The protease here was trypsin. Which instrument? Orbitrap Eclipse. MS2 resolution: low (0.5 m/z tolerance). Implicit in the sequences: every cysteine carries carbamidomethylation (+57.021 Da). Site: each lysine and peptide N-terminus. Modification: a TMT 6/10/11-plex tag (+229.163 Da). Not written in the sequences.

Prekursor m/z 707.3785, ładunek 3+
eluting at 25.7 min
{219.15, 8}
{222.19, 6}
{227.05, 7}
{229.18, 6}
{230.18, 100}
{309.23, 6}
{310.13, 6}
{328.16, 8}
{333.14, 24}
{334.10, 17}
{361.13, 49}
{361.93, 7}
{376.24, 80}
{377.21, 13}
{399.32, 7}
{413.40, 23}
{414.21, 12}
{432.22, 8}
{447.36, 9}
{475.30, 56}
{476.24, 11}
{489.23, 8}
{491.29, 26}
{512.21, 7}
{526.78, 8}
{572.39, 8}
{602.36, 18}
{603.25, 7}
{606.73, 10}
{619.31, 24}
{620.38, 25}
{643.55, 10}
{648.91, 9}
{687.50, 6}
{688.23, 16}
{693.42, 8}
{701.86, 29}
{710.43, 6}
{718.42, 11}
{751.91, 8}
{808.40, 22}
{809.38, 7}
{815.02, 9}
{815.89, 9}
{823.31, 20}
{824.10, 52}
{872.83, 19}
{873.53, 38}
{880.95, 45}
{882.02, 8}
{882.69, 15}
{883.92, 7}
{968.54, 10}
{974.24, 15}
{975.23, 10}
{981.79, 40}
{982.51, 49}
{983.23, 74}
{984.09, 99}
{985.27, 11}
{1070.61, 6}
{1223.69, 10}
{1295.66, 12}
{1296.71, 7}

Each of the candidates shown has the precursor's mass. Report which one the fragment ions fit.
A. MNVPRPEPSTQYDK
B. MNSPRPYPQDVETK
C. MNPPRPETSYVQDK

MNPPRPETSYVQDK (C). Matched ions (b and y): 12 for A, 8 for B and 17 for C.

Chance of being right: 0.99
Identified fragments:
a1	333.14
b1	361.13
b1 13C	361.93
y1	376.24
y1 13C	377.21
b5++	413.40
b2	475.30
b2 13C	476.24
y2	491.29
b3	572.39
y3-NH3	602.36
y3-NH3 13C	603.25
y3	619.31
b9++	620.38
b10++	701.86
y4	718.42
b5-NH3	808.40
b5-NH3 13C	809.38
y12++	823.31
b13++	872.83
y13++	880.95
y6	968.54
y9	1295.66
y9 13C	1296.71